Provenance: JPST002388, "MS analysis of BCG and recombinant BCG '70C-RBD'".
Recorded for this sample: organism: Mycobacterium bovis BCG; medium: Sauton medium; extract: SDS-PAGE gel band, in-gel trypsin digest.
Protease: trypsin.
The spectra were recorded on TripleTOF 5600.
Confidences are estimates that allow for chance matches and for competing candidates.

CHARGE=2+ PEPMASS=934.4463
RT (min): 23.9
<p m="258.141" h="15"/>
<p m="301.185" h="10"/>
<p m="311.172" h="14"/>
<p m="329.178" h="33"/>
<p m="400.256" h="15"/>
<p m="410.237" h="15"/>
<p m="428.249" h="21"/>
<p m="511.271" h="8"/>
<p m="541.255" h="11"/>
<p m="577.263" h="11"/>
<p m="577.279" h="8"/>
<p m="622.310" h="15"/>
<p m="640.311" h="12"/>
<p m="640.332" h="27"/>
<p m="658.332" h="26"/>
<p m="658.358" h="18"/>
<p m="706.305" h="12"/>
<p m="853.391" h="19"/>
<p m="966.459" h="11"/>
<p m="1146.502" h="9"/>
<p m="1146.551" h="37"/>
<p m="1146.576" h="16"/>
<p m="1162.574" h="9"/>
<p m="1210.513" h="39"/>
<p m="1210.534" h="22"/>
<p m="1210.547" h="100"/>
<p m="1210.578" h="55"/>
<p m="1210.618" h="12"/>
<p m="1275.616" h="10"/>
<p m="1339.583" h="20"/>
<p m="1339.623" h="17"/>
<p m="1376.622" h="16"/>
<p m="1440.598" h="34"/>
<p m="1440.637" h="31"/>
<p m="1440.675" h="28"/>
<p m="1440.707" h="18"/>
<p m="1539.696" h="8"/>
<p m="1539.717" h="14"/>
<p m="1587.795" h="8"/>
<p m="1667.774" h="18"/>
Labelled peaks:
258.141,b3
301.185,a4
311.172,b4-H2O
329.178,b4
400.256,a5
410.237,b5-H2O
428.249,b5
511.271,b6-H2O
577.279,y4
640.332,b7-H2O
658.332,b7
706.305,y5
853.391,y6
966.459,y7
1146.551,y9-CH4SO
1162.574,b11
1210.547,y9
1339.583,y10
1376.622,y11-CH4SO
1440.637,y11
1539.717,y12
1667.774,y14
Best match: SIGAVTEPM(+15.99)LFEWTDR, very high
Molecular formula: C83H126N20O27S; Precursor mass error: -2.2 ppm; Measured neutral mass: 1866.878 Da; Specificity: one end was not made by the enzyme; Stretches of unproven order: S1-I2, P8-M9, W13-R16